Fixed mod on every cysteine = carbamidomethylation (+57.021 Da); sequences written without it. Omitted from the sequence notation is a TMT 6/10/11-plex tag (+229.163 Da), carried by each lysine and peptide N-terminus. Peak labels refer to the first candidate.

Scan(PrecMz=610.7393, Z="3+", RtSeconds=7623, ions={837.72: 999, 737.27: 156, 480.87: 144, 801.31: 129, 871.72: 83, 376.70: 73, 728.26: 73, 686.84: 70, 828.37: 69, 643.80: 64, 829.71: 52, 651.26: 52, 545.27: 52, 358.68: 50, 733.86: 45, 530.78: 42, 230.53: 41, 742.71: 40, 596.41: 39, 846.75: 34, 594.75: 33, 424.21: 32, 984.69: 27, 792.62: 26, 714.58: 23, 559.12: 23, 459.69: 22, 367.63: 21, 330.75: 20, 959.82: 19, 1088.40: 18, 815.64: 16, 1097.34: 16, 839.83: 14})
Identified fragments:
y1: 376.70
y2: 733.86
y2++: 367.63
y4++: 594.75
y6++: 686.84
y7++: 737.27
b2: 459.69
b4: 643.80
Best hit: QTPSKPKK [tentative]
Measured neutral mass: 1829.196 Da

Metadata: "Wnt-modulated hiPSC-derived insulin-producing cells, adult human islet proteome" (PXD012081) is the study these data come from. The sample was sourced from Homo sapiens. Sample conditions: run type: fraction series; material: hiPSC-derived pancreatic endocrine cells and adult pancreatic islets (mixed in TMT pool); extract: basic pH reversed-phase peptide fraction. The enzyme used for digestion was trypsin. Which instrument and fragmentation? Orbitrap Fusion and CID. Fragment m/z values are accurate only to about 0.5.